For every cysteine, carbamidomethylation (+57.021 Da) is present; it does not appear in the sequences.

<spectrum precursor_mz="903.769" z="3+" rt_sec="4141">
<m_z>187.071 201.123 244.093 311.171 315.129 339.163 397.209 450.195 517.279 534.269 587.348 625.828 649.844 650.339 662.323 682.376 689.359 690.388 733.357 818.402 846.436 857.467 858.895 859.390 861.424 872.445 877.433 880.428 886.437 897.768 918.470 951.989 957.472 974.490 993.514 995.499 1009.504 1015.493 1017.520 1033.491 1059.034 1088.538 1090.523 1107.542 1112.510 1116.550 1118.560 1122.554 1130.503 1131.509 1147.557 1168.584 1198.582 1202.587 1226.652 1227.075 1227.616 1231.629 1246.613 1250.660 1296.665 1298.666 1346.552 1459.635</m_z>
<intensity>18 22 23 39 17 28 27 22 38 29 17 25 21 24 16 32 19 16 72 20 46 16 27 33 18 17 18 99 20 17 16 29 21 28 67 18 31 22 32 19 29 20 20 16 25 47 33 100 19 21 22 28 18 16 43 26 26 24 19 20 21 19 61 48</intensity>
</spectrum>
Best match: AGEGYDVDHSVTDLKEIFAQHSYK (99%)
Molecular formula: C120H177N31O41
Matched intensity: 50%
Cleavages seen: 14 of 23
Source protein: GH18 domain-containing protein (100117036, A0A7M7G3R0)
Protein positions: 264-287
Precursor neutral mass: 2708.285 Da
Stretches of unproven order: A1-G4, H9-D13, S22-K24
Assigned peaks:
1122.554: y9
880.428: y7
733.357: y6
993.514: y8
1346.552: b13
1459.635: b14
1116.550: y19^2+
859.390: b16^2+ isotope
682.376: y11^2+
1009.504: y17^2+
951.989: y16^2+
1059.034: y18^2+
534.269: y4
858.895: b16^2+
397.209: y3
625.828: y10^2+
244.093: internal-GEG
201.123: internal-VT
1015.493: b19-H2O^2+
1250.660: y10
187.071: internal-GE
315.129: b4
897.768: precursor-H2O^3+
1107.542: y19-H2O^2+
662.323: y5

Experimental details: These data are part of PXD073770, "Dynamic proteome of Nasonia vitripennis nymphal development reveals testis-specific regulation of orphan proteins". In terms of species, the sample is from Nasonia vitripennis. Digest: trypsin. The spectra were recorded on Q Exactive HF.